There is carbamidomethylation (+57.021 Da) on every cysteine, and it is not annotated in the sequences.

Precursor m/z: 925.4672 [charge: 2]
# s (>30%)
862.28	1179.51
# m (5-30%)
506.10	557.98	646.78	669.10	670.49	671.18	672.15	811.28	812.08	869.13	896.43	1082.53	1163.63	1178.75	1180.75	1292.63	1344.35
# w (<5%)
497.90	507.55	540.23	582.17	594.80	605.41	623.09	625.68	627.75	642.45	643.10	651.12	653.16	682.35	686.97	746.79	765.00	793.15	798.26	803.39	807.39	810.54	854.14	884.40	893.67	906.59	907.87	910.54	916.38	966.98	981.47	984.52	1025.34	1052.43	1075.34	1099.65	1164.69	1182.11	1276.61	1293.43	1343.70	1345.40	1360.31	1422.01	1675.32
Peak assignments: 506.10 [y4], 669.10 [y5 +Y], 798.26 [y6 +E], 869.13 [y7 +A], 1025.34 [y9 +VG], 1082.53 [y10 +G], 1179.51 [y11 +P], 1292.63 [y12 +L], 646.78 [y12^2], 746.79 [y14^2 +AE], 803.39 [y15^2 +I], 557.98 [b5], 671.18 [b6 +L], 981.47 [b10], 1052.43 [b11 +A], 1344.35 [b13 +EY], 651.12 [y5-H2O], 540.23 [b5-H2O], 653.16 [b6-H2O], 807.39 [b8-H2O], 1163.63 [b12-H2O], 643.10 [a6], 896.43 [a9], 916.38 [precursor-H2O^2], 672.15 [b6 iso1], 1164.69 [b12-H2O iso1], 1293.43 [y12 iso1], 1345.40 [b13 iso1]
ID: MLIAELPGVGAEYPM[+15.9949]SR
Posterior probability: 0.99
Modified residues: oxidation on M15 | Precursor mass error: +4.6 ppm | Explained intensity: 59% | Backbone bonds with an ion: 10 of 16 | Protein: Aldehyde-alcohol dehydrogenase (C8U37_1337, A0A2T5I843) | Position in protein: 332-348 | Order taken from the database: M1-L2, A4-E5, V9-G10, P14-R17

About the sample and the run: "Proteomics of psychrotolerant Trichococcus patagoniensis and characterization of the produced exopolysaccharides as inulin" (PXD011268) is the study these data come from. The sample comes from Trichococcus patagoniensis. Sample conditions: strain: DSM 18806T; material: cells; treatment: growth at 30 °C; extract: French press lysate, in-gel tryptic digest; fraction: gel slice a. The protease here was trypsin. MS instrument: LTQ Orbitrap | fragmentation: CID. Fragment masses are of low resolution, good to about 0.5 m/z.